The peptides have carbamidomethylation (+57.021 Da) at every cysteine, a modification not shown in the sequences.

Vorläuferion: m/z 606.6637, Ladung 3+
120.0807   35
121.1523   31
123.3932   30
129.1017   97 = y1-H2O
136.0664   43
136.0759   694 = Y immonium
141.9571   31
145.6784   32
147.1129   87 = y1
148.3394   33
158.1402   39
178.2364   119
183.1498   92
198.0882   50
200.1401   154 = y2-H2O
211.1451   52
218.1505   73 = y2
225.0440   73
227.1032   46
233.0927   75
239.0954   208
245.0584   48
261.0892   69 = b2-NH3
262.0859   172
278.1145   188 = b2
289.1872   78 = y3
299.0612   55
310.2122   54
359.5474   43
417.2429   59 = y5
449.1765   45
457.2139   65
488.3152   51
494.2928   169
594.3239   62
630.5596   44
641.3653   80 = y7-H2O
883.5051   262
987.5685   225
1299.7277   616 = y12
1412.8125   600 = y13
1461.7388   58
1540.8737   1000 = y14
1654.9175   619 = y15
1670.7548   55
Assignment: YNQILRIEEELGAAAK
Est. probability: 0.99
Modified residues: none
Elemental formula: C80H132N22O26
Calculated mass: 1816.9683 Da
From protein: Enolase (LOC113499004, A0A7E5W4D4)
Protein positions: 408-423

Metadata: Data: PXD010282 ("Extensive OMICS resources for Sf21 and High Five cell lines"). The study covers Spodoptera frugiperda and Trichoplusia ni. Recorded for this sample: strain: High Five; material: cells; extract: tryptic peptides, high pH reversed-phase prefractionated; method: MaxQuant Andromeda peak list, HCD FTMS. Cleavage enzyme: trypsin. Fragment peaks have been charge-reduced to 1+ wherever their charge could be determined.